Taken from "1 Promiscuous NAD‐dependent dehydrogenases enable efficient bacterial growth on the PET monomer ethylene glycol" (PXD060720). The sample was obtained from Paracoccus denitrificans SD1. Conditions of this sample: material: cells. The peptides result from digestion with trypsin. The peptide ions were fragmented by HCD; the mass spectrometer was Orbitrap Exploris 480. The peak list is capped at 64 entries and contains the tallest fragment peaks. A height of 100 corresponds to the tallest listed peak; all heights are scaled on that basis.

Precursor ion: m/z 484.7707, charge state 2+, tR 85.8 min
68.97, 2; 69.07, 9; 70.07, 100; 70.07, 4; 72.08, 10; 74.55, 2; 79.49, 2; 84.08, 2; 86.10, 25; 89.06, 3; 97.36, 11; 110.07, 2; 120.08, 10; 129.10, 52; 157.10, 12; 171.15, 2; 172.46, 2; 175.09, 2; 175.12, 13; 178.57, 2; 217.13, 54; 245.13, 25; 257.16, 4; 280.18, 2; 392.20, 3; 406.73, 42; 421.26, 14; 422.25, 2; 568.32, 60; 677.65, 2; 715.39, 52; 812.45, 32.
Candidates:
  GVPFFFVR 99%
Mods: none | Backbone bonds with an ion: 5 of 7 | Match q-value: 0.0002 | Source protein: HTH cro/C1-type domain-containing protein (Pden_4472, A1BAJ2) | Location: 313-320 | Precursor neutral mass: 967.527 Da
Annotation:
imm P: 70.07
imm V: 72.08
imm F: 120.08
a(2)+: 129.10
b(2)+: 157.10
y(1)+: 175.12
internal PF-CO: 217.13
internal PF: 245.13
y(2)-NH3+: 257.16
internal PFF: 392.20
y(6)++: 406.73
y(3)+: 421.26
y(4)+: 568.32
y(5)+: 715.39
y(6)+: 812.45